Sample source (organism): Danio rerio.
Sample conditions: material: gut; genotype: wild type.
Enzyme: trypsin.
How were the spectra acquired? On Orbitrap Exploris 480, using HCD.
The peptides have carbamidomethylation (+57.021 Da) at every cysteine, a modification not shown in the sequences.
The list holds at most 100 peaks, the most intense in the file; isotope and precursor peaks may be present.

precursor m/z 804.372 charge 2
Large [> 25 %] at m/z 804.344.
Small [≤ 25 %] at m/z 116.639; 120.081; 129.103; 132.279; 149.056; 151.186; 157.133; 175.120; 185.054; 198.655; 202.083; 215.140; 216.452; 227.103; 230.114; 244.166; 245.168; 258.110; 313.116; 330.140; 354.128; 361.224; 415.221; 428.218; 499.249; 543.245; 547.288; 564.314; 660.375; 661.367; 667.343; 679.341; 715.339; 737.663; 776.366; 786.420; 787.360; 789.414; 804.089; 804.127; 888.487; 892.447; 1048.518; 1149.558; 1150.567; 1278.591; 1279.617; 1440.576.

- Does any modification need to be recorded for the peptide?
  Modifications to report: none.

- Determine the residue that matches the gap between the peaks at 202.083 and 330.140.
  The residue matching the gap of 128.057 is glutamine (Q), residue mass 128.059.

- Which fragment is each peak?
  y1 +R at 175.120; y3 +SV at 361.224; y5 +GE at 547.288; y6 +I at 660.375; y7 +E at 789.414; y8 +V at 888.487; y9 +C at 1048.518; y10 +T at 1149.558; y11 +E at 1278.591; b2 +SN at 202.083; b3 +Q at 330.140; b2-NH3 at 185.054; b3-NH3 at 313.116; int QE-CO at 230.114; int QE at 258.110; y10 isotope at 1150.567

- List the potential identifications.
  SNQETCVEIGESVR
Match probability: 99%

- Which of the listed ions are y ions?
  y1, y3, y5, y6, y7, y8, y9, y10 and y11.

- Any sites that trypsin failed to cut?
  Missed cleavages: none.

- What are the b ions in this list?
  b2 and b3.